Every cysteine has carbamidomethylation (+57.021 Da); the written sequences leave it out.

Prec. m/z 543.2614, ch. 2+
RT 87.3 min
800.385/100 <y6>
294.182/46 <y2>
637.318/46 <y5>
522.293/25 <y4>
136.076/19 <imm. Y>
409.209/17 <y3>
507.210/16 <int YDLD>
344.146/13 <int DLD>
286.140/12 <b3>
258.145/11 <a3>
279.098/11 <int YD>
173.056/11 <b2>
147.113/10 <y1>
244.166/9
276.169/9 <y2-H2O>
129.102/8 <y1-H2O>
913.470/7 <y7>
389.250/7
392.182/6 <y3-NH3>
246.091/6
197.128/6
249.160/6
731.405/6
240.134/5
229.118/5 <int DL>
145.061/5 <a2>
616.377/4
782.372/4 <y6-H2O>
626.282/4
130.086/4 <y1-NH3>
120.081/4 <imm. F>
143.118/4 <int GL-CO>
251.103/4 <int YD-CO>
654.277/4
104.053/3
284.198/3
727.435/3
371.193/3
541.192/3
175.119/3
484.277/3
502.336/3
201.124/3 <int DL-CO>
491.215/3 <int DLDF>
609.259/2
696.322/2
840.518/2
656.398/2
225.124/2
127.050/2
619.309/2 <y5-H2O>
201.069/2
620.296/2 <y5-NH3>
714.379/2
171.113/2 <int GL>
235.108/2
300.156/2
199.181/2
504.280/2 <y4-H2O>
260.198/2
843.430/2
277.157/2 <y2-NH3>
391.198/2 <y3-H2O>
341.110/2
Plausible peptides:
- DGLYDLDFK (99%)
Monoisotopic mass: 1084.5077 Da
Cleavages seen: 7 of 8
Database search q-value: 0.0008
Order taken from the database: D1-G2

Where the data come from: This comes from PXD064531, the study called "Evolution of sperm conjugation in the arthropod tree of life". Sample conditions: organism: Lepyronia quadrangularis; material: spermatostyles (pooled from several males); extract: SDS-PAGE gel slice, in-gel tryptic digest; fraction: gel slice 2. The digesting enzyme was trypsin. Note that the instrument was Orbitrap Fusion Lumos.